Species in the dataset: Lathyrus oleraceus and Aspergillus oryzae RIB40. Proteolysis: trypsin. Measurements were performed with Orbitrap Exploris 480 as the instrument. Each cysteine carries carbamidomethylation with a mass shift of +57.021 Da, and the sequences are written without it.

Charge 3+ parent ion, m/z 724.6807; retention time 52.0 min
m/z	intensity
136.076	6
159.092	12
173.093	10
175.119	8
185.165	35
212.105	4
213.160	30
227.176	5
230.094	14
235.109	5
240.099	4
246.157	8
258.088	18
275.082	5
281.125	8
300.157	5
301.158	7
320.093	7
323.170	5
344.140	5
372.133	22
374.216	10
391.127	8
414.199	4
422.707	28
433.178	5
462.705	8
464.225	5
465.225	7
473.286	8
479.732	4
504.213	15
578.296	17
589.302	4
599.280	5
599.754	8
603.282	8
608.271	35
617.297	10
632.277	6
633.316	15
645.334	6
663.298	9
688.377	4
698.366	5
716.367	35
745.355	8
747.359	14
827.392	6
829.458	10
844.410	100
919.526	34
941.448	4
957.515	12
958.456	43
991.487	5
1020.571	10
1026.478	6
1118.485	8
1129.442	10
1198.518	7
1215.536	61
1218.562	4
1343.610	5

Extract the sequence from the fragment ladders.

Given a precursor m/z of 724.6807 and a charge of 3+, the neutral mass equals 2171.020 Da.

Here is the y series, read from the C-terminus and starting from water plus a proton (19.018):
y1 175.119: +156.101 = R
y2 246.157: +71.038 = A
y3 374.216: +128.059 = Q
y4 473.286: +99.070 = V
y5 633.316: +160.030 = C(+57.02)
y6 747.359: +114.043 = N
y7 844.410: +97.051 = P
y8 958.456: +114.046 = N
y9 1118.485: +160.029 = C(+57.02)
y10 1215.536: +97.051 = P
y11 1343.610: +128.074 = Q
From the final y ion to the full peptide (MH+): 828.42 = a gap (residues unknown)

b ladder (N-terminus first), start = proton (1.007):
b2 213.160: +212.153 = a mass that would fit L/I + V
b 645.334: +432.174 = a gap (residues unknown)
b 716.367: +71.033 = A
b 829.458: +113.091 = L/I
b 957.515: +128.057 = Q

What the steps support is [212.153][432.174]ALQPCNPNCVQAR; they leave the rest open. Read L as L or I.

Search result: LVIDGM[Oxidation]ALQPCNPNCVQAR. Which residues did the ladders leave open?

212.153 = LV (calculated 212.152)
432.174 = IDGM[Oxidation] (calculated 432.168)
Peptide mass: 2171.029 Da (calculated).

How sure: 99%
Annotated peaks: y1 = 175.119 | a2 = 185.165 | internal-NP = 212.105 | b2 = 213.160 | y2 = 246.157 | internal-CN = 275.082 | internal-DGM[Oxidation] = 320.093 | internal-PCN = 372.133 | y3 = 374.216 | internal-DGM[Oxidation]A = 391.127 | y7-NH3²⁺ = 414.199 | y7²⁺ = 422.707 | internal-IDGM[Oxidation] = 433.178 | y4 = 473.286 | y8²⁺ = 479.732 | y10-NH3²⁺ = 599.754 | y10²⁺ = 608.271 | y5 = 633.316 | b6 = 645.334 | b7-H2O = 698.366 | b7 = 716.367 | y6 = 747.359 | y7-NH3 = 827.392 | b8 = 829.458 | y7 = 844.410 | b9 = 957.515 | y8 = 958.456 | y9 = 1118.485 | y10-NH3 = 1198.518 | y10 = 1215.536 | y11 = 1343.610